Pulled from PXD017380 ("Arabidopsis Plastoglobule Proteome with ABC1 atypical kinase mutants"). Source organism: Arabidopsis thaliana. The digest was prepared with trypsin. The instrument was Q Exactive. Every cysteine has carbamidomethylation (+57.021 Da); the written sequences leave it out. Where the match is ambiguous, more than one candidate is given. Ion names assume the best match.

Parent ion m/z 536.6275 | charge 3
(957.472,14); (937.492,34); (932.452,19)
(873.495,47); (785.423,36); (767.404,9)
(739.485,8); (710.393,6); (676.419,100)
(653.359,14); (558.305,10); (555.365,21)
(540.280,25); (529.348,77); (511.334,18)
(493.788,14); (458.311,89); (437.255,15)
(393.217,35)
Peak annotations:
ion	m/z
y4	458.311
y5	529.348
y6	676.419
y9	937.492
b8	785.423
b9	932.452
y9-CH4SO	873.495
b4-H2O	393.217
b5-H2O	540.280
b7-H2O	710.393
b8-H2O	767.404
Assignment: EPIAFLGGM(+15.99)FAGLLR
Confidence in the match: 0.90
PTMs: oxidation on M9 | Theoretical neutral mass: 1606.8541 Da | Error: +4.1 ppm | Intensity explained: 81% | Cleavages seen: 5 of 14 | From protein: UPF0426 protein At1g28150, chloroplastic (At1g28150, Q9FZ89) | Position in protein: 64-78 | Measured neutral mass: 1606.861 Da | Order not shown by the fragments: E1-L6, G12-R15